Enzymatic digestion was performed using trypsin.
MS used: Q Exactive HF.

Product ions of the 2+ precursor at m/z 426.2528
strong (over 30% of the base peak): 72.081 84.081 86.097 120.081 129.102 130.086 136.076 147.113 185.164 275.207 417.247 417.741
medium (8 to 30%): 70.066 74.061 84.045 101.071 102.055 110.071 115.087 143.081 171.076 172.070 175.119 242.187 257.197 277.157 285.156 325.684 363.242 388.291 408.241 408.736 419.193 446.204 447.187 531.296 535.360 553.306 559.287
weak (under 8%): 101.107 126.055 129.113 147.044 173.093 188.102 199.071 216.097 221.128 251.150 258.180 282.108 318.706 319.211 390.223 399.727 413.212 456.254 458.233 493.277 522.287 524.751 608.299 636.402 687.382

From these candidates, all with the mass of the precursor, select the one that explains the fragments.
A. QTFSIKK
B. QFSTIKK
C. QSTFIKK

Result: C, QSTFIKK.

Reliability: almost certain
Labelled peaks: 74.061 is Imm-T | 84.045 is Imm-Q-NH3 | 84.081 is Imm-K-NH3 | 86.097 is Imm-L/I | 101.071 is a1 | 101.107 is Imm-K | 120.081 is Imm-F | 129.102 is y1-H2O | 130.086 is y1-NH3 | 147.113 is y1 | 188.102 is a2 | 199.071 is b2-NH3 | 216.097 is b2 | 242.187 is IK internal | 257.197 is y2-H2O | 258.180 is y2-NH3 | 275.207 is y2 | 318.706 is y5²⁺ | 388.291 is y3 | 417.247 is prec-H2O²⁺ | 417.741 is prec-NH3²⁺ | 446.204 is b4-H2O | 447.187 is b4-NH3 | 535.360 is y4 | 559.287 is b5-H2O | 636.402 is y5 | 687.382 is b6-H2O